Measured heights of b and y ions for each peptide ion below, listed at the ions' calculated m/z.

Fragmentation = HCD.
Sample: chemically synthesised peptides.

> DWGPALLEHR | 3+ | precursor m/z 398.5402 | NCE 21
175.119 20 y1
277.656 20 y4^2
302.114 130 b2
312.178 50 y2
334.198 20 y5^2
369.716 20 y6^2
418.243 180 y7^2
441.220 110 y3
446.754 999 y8^2
527.225 10 b5
539.793 10 y9^2
554.305 150 y4
640.309 20 b6
667.389 80 y5
738.426 70 y6

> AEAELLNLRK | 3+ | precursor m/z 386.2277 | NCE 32
147.113 39 y1
201.087 869 b2
265.674 39 y4^2
272.124 52 b3
303.214 78 y2
322.216 104 y5^2
378.758 195 y6^2
401.167 39 b4
416.298 182 y3
443.279 78 y7^2
478.798 130 y8^2
530.341 999 y4
543.319 26 y9^2
643.425 986 y5
756.509 584 y6
885.552 130 y7
956.589 26 y8

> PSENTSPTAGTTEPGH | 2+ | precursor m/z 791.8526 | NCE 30
156.077 340 y1
185.092 90 b2
213.098 90 y2
310.151 999 y3
314.135 120 b3
428.178 160 b4
439.194 50 y4
529.225 90 b5
540.241 80 y5
616.257 110 b6
641.289 60 y6
698.310 160 y7
769.348 90 y8
870.395 40 y9
942.416 30 b10
967.448 599 y10
1054.480 180 y11
1155.528 70 y12
1269.571 50 y13
1273.554 60 b13

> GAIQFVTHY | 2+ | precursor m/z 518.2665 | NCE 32
129.066 80 b2
182.081 80 y1
242.150 569 b3
260.132 20 y4^2
319.140 639 y2
333.666 10 y5^2
370.208 30 b4
397.695 40 y6^2
420.188 599 y3
454.237 50 y7^2
517.277 30 b5
519.256 340 y4
666.325 999 y5
794.383 470 y6
907.467 120 y7

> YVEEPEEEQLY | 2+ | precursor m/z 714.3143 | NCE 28
182.081 999 y1
263.139 270 b2
295.165 589 y2
392.182 210 b3
521.224 310 b4
747.320 190 b6
876.362 400 b7
907.404 160 y7
1005.405 340 b8
1133.463 759 b9
1246.547 160 b10

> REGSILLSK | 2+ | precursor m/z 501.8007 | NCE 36
147.113 280 y1
234.145 559 y2
328.690 20 b6^2
347.229 110 y3
430.204 100 b4
460.313 30 y4
543.289 619 b5
656.373 999 b6
769.457 340 b7
856.489 110 b8

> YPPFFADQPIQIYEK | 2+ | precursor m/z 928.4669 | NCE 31
147.113 190 y1
261.123 280 b2
276.155 60 y2
358.176 40 b3
439.219 230 y3
505.245 70 b4
552.303 120 y4
652.313 70 b5
680.361 90 y5
723.350 50 b6
798.409 90 y13^2
846.935 999 y14^2
890.498 320 y7
966.436 70 b8
1018.557 90 y8
1133.584 110 y9
1204.621 160 y10
1304.631 40 b11
1351.689 140 y11
1498.758 60 y12
1595.810 350 y13

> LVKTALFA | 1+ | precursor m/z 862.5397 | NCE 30
213.160 140 b2
237.123 150 y2
341.255 210 b3
442.302 599 b4
513.340 959 b5
626.424 999 b6
650.387 619 y6
773.492 669 b7

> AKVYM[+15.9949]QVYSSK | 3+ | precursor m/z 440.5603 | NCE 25
147.113 70 y1
200.139 120 b2
234.145 120 y2
242.624 40 y4^2
292.158 10 y5^2
299.208 50 b3
305.157 70 b5^2
321.177 200 y3
369.186 100 b6^2
418.720 20 b7^2
429.705 40 y7^2
462.271 100 b4
484.240 999 y4
511.237 60 y8^2
560.771 20 y9^2
583.309 210 y5
587.284 10 b10^2
609.307 150 b5
624.818 60 y10^2
711.367 120 y6
737.365 240 b6
836.433 50 b7
858.403 30 y7